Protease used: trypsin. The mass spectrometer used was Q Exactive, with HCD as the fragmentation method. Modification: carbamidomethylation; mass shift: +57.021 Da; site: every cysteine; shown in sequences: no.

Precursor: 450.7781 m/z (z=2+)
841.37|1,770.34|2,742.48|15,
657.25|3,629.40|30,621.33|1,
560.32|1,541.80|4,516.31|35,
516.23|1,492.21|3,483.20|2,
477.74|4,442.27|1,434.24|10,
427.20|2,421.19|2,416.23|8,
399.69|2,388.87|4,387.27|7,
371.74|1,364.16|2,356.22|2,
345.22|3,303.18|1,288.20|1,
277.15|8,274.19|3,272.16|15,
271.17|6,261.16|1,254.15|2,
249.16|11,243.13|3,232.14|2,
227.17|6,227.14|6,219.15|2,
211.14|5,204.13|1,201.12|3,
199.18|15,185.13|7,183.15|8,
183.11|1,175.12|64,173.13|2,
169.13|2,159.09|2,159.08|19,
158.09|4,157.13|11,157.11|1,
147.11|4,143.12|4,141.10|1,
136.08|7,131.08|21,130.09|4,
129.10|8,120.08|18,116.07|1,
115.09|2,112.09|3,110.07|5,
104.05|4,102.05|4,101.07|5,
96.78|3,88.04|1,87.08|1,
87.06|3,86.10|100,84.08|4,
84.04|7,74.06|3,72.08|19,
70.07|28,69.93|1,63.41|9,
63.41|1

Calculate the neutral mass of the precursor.
In daltons, 899.542, from (m/z − 1.00728) × 2.

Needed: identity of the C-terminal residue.
It is arginine (R).

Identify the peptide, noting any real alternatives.
SALIELVR (prob. 99%)

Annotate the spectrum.
72.08 -> imm. V | 84.04 -> imm. E-H2O | 86.10 -> imm. L/I | 102.05 -> imm. E | 112.09 -> imm. R-NH3 | 131.08 -> a2 | 157.11 -> y1-H2O | 157.13 -> AL-CO internal | 158.09 -> y1-NH3 | 159.08 -> b2 | 175.12 -> y1 | 185.13 -> AL internal | 199.18 -> LI-CO internal | 227.17 -> LI internal | 243.13 -> IE internal | 254.15 -> b3-H2O | 272.16 -> b3 | 274.19 -> y2 | 356.22 -> LIE internal | 371.74 -> y6++ | 387.27 -> y3 | 516.31 -> y4 | 629.40 -> y5 | 742.48 -> y6

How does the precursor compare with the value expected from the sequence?
The calculated m/z equals 450.7793; accordingly, the error equals -2.6 ppm.

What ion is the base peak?
The ion imm. L/I gives the peak at m/z 86.10; it corresponds to the immonium ion of leucine or isoleucine.

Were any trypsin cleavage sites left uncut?
Zero missed sites.

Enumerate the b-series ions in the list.
b2 and b3.